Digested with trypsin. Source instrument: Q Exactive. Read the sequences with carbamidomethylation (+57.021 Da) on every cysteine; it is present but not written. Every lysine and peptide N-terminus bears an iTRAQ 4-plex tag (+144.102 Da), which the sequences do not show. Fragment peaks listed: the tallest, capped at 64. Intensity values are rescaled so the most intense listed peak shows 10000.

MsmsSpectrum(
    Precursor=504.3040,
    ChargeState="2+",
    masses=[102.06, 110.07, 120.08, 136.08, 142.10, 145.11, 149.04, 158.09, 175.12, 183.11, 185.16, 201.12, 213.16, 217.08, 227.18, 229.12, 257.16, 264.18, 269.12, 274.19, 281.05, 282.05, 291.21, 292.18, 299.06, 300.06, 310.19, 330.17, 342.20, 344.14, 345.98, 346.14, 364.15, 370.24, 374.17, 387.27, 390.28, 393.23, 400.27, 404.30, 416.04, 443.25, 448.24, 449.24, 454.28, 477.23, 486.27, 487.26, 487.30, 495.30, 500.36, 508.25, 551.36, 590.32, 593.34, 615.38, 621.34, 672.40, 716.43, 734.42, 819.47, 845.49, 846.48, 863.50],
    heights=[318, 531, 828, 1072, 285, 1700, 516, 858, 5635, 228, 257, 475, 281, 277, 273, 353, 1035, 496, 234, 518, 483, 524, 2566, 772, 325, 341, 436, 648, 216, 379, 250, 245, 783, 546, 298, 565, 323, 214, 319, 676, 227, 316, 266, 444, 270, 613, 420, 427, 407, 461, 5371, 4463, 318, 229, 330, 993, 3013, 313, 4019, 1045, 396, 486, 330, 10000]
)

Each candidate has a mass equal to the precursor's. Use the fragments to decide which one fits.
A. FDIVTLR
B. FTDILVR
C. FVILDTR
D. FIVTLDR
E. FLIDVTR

Which one? B, FTDILVR.

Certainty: 99%
Peak identities:
mz,ion
175.12,y1
500.36,y4
508.25,b3
716.43,y6
621.34,b4
145.11,tag ion
734.42,b5
257.16,y2-NH3
615.38,y5
158.09,y1-NH3
120.08,imm(F)
292.18,b1
330.17,int(TDI)
387.27,y3
370.24,y3-NH3
274.19,y2
264.18,a1
201.12,int(DI-CO)
495.30,parent-H2O^2+
229.12,int(DI)
593.34,a4
443.25,int(TDIL)
213.16,int(LV)
217.08,int(TD)
227.18,int(IL)
185.16,int(LV-CO)
342.20,int(DIL)
393.23,b2